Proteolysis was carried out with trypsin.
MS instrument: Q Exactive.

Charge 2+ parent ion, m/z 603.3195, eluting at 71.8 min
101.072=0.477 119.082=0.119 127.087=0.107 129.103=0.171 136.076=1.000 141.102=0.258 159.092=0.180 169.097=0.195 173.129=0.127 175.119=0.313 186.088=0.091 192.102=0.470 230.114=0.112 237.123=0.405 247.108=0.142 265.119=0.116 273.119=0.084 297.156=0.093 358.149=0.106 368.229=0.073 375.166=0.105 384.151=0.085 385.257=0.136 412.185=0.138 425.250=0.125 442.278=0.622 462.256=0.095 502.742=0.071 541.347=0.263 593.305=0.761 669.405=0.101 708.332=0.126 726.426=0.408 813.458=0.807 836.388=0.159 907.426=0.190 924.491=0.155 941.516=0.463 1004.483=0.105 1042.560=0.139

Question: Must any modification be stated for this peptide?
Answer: No, nothing to report.

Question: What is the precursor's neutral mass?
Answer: It is 1204.624 Da, since (m/z − 1.00728) × 2 gives that value.

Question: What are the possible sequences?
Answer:
1) YTQSGQVGPLR	0.99

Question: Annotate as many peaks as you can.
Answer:
immonium Y: 136.076
y_8: 813.458
y_4: 442.278
immonium Q: 101.072
y_9: 941.516
y_7: 726.426
a_2: 237.123
y_1: 175.119
y_5: 541.347
y_9-NH3: 924.491
b_2-H2O: 247.108
y_10: 1042.560
y_3: 385.257
y_4-NH3: 425.250
b_2: 265.119
int(TQ): 230.114
b_3-H2O: 375.166
y_6: 669.405
y_9-H2O^2: 462.256
int(GQ): 186.088
int(QSG): 273.119
y_3-NH3: 368.229

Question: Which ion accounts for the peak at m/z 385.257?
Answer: It is y_3 at m/z 385.257: the last 3 residues (PLR), charge 1+.